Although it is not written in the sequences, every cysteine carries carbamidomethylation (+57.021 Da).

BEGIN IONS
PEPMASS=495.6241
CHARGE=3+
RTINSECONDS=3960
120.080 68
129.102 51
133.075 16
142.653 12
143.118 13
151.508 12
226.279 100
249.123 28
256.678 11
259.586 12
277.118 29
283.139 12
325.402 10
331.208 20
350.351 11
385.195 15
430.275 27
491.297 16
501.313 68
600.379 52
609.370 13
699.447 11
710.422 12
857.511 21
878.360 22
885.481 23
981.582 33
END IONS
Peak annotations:
331.208	y3 +VGR
430.275	y4 +V
501.313	y5 +A
600.379	y6 +V
699.447	y7 +V
981.582	y10 +PGQ
491.297	y10^2
277.118	b2 +FE
885.481	b8
385.195	b7-NH3^2
249.123	a2
283.139	internal PGQ
120.080	immonium F
Rank 1: FEVKPGQVVAVVGR
Confidence: very high, 99%
Lower-ranked matches: n/a
PTMs: none; Calculated mass: 1483.8511 Da; Precursor error: -0.4 ppm; Matched intensity: 56%; Order not shown by the fragments: F1-E2, V3-K4, P5-Q7, V12-R14

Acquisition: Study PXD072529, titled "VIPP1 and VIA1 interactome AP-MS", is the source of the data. The study's record names Synechocystis sp. PCC 6803 and Chlamydomonas reinhardtii. Digested with trypsin. How were the ions fragmented? By HCD.